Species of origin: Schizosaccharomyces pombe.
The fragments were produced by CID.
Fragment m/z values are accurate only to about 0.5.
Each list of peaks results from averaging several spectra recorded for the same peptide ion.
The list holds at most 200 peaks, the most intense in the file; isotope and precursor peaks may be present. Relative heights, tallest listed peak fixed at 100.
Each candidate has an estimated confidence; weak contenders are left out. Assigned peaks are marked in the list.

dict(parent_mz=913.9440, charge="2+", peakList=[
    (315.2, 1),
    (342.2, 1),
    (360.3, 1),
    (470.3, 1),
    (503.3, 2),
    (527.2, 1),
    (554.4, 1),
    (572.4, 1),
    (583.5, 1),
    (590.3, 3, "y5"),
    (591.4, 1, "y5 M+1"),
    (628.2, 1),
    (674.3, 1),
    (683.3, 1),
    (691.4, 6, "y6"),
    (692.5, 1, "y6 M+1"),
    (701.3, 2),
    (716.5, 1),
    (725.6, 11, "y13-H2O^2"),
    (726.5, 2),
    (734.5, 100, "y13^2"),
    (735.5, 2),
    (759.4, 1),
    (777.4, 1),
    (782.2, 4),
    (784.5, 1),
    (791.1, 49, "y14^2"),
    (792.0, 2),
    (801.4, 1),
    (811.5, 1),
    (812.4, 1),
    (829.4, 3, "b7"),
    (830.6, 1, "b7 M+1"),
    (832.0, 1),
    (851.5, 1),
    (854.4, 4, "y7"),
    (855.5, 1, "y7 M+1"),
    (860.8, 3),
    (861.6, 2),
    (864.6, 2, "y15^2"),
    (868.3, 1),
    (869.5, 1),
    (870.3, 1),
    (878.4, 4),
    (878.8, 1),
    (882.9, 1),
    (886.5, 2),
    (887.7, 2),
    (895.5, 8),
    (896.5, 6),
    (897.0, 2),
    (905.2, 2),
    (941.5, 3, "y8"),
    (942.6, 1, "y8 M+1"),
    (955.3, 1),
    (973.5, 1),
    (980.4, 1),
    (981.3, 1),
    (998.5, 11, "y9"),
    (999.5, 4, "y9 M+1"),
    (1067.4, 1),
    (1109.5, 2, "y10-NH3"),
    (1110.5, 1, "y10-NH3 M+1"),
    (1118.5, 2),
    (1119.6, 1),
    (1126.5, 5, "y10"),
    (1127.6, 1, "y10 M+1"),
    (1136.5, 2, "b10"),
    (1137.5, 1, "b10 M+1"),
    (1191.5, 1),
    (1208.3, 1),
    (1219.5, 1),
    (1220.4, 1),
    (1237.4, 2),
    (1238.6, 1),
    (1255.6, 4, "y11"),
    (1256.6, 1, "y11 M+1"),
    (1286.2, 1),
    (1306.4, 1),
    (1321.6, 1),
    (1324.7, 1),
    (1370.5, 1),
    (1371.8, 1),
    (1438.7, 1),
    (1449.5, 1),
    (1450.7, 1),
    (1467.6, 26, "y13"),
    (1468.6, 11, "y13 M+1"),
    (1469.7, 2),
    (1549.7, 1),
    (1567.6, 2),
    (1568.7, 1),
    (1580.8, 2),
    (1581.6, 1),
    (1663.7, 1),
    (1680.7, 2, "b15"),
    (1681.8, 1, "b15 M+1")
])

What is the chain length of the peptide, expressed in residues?
The peptide is 16 residues long.

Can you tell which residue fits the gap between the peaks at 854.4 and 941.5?
The residue mass of serine (S) is 87.0, which matches the gap of 87.1.

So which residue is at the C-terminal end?
Lysine [K].

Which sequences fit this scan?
{"VFLPDEQGSYTSNEIK": "99%"}